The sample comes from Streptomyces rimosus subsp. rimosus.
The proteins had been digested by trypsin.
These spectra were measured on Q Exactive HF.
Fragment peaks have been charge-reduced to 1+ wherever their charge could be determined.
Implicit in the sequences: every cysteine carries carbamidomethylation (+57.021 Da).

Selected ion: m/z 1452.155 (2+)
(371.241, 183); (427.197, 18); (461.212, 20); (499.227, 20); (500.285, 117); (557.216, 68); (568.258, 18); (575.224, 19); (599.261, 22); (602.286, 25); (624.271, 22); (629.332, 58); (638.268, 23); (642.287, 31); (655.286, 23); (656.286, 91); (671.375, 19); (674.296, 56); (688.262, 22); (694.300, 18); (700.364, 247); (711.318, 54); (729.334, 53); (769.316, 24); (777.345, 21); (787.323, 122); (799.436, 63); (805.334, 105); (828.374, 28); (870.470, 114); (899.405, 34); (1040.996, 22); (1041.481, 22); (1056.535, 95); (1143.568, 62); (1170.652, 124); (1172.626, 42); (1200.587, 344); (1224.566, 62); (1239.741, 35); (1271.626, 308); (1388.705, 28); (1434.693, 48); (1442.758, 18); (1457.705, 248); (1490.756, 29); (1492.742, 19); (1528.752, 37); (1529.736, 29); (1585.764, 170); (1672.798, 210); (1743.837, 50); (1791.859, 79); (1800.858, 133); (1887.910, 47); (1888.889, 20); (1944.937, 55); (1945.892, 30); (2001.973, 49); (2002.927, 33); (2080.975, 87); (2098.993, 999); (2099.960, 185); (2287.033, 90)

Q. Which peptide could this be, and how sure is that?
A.
- MVGGAGGSGMPGGSGASGAWAGSGEAVAEEPVR (confidence 99%)

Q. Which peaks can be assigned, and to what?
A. y23 (2098.993); y12 (1200.587); y13 (1271.626); y14 (1457.705); y6 (700.364); y17 (1672.798); y3 (371.241); y16 (1585.764); y19 (1800.858); b10-H2O (787.323); y4 (500.285); y8 (870.470); b10 (805.334); y10 (1056.535); b9-H2O (656.286); y25 (2287.033); y23-H2O (2080.975); y7 (799.436); y11 (1143.568); y5 (629.332); b9 (674.296); y18 (1743.837); y15 (1528.752); y23-NH3 2+ (1041.481); b8-H2O (599.261); y23-H2O 2+ (1040.996); a10 (777.345); int. PGGSGA (427.197)

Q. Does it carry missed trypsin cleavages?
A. Missed cleavages: none.

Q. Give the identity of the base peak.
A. Assignment for m/z 2098.993: y23, i.e. the last 23 residues (PGGSGASGAWAGSGEAVAEEPVR), charge 1+.

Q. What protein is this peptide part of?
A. Phthiocerol synthesis polyketide synthase type I PpsE (ppsE1, A0ABY3YRZ8), residues 995 to 1027.